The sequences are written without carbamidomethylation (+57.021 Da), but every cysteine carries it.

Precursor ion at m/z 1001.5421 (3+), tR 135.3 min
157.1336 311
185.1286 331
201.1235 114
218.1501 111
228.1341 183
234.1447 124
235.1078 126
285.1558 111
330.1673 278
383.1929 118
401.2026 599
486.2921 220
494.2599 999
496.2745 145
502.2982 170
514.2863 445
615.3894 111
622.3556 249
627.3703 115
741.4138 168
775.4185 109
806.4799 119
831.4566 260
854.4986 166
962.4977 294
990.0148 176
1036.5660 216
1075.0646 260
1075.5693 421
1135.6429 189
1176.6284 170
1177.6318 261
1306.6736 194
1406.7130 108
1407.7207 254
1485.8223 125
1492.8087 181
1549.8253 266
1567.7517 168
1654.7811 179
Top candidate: AITDIINIGIGGSDLGPLM[+15.9949]VTEALKPYSK - near certain
Modifications: oxidation on M19 | Formula: C134H224N32O43S | Explained intensity: 76% | Cleavages seen: 15 of 28 | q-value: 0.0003 | Species: Rattus norvegicus | Residues whose order the peaks leave open: A1-I2, T3-D4, G9-I10, G11-L15, P17-M19, T21-E22, A23-L24, P26-Y27, S28-K29
Identified fragments:
157.1336 311 a2
185.1286 331 b2
201.1235 114 int(VT)
218.1501 111 ?
228.1341 183 int(IN)
234.1447 124 y2
235.1078 126 ?
285.1558 111 int(NIG)
330.1673 278 int(ITD)
383.1929 118 b4-H2O
401.2026 599 b4
486.2921 220 a5
494.2599 999 y4
496.2745 145 b5-H2O
502.2982 170 int(LKPY)
514.2863 445 b5
615.3894 111 ?
622.3556 249 y5
627.3703 115 b6
741.4138 168 b7
775.4185 109 y14++
806.4799 119 y7
831.4566 260 ?
854.4986 166 b8
962.4977 294 ?
990.0148 176 y19++
1036.5660 216 y9
1075.0646 260 y21++
1075.5693 421 y21++ isotope
1135.6429 189 y10
1176.6284 170 ?
1177.6318 261 ?
1306.6736 194 ?
1406.7130 108 ?
1407.7207 254 ?
1485.8223 125 y14-CH4SO
1492.8087 181 y13
1549.8253 266 y14
1567.7517 168 ?
1654.7811 179 ?

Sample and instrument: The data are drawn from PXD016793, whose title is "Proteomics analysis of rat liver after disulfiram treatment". Derived from Rattus norvegicus. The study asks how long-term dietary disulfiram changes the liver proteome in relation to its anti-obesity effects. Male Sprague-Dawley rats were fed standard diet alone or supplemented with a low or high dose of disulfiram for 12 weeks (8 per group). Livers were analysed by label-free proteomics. The sample: strain: Sprague-Dawley; material: liver; treatment: disulfiram; dose: 100 mg/kg body weight; medium: standard diet; time: 12 weeks. Proteins were cut into peptides with trypsin. Recorded with HCD fragmentation (instrument: Q Exactive).